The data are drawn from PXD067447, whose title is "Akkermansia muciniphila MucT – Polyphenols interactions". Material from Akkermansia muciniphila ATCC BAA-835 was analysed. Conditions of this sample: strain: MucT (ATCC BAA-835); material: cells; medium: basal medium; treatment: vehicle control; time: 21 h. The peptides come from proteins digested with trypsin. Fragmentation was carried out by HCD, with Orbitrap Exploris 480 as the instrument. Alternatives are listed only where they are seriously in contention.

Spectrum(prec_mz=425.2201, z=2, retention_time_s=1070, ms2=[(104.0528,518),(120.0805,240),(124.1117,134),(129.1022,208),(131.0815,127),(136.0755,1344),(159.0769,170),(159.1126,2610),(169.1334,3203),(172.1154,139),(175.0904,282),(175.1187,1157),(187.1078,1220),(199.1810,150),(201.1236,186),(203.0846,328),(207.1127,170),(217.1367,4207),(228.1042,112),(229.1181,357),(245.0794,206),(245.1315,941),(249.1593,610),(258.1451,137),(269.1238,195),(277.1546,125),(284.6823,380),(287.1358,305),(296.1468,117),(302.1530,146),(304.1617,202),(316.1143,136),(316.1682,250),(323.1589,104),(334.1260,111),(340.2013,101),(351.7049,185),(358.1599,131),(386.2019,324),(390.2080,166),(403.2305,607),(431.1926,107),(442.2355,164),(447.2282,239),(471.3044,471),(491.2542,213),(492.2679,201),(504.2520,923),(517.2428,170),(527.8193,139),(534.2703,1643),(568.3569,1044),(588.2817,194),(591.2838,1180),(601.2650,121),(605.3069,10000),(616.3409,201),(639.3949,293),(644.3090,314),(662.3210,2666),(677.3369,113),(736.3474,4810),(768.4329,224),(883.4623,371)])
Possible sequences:
#1 IMAMVER - 99%
Monoisotopic mass: 848.4248 Da
Precursor mass error: +1.0 ppm
Explained intensity: 56%
Observed mass: 848.426 Da
Stretches of unproven order: none
Ion assignments:
175.1187  y1+
304.1617  y2+
403.2305  y3+
534.2703  y4+
605.3069  y5+
736.3474  y6+
245.1315  b2+
316.1682  b3+
287.1358  y2-NH3+
386.2019  y3-NH3+
517.2428  y4-NH3+
588.2817  y5-NH3+
217.1367  a2+
175.0904  internal MA-CO
201.1236  internal VE-CO
203.0846  internal MA
229.1181  internal VE
302.1530  internal AMV
334.1260  internal MAM
431.1926  internal AMVE
104.0528  imm M
Another precursor seems to contribute: YLIDEAPPAKR, 3+, precursor 424.90. Ions: b2+ 277.1546, y4+ 471.3044, y5+ 568.3569, y6+ 639.3949, y7+ 768.4329, y8+ 883.4623